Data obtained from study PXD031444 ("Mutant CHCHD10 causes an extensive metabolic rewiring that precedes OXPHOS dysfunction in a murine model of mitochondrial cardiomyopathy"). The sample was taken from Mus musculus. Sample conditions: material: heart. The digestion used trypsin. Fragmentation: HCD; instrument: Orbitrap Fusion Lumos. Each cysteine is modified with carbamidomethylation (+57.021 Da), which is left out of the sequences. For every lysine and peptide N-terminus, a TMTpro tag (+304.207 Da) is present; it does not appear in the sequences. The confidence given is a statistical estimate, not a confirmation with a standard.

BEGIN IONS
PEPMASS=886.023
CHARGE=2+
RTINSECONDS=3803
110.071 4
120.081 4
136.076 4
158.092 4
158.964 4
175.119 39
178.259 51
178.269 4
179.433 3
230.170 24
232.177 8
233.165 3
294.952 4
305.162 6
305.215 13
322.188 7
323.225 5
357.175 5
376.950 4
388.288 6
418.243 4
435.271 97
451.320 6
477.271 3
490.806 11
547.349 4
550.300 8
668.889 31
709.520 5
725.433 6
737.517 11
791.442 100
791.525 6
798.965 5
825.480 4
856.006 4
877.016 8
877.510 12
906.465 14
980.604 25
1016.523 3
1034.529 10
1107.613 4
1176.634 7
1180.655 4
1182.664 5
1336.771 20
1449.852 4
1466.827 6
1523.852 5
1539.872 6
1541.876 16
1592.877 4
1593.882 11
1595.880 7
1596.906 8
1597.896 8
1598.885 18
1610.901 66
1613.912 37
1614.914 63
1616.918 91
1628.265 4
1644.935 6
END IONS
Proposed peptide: KQDLQDLFR
Certainty: confident, 99%
Formula: C67[13C]14H133N17[15N]4O22 | Bonds covered: 8 of 8 | Taxon: Mus musculus | Stretches of unproven order: none
What each peak is: imm(F) 120.08 | y1-NH3 158.09 | y1 175.12 | y2-NH3 305.16 | whole tag 305.22 | y2 322.19 | int(QDL) 357.18 | y3-NH3 418.24 | y3 435.27 | b4++ 547.35 | y4 550.30 | b6++ 668.89 | a1 709.52 | b7++ 725.43 | b1 737.52 | y6 791.44 | b8++ 798.97 | precursor-H2O++ 877.02 | precursor-NH3++ 877.51 | y7 906.47 | b3 980.60 | y8-H2O 1016.52 | y8 1034.53 | b6 1336.77 | b7 1449.85 | b8 1596.91 | b8 13C 1597.90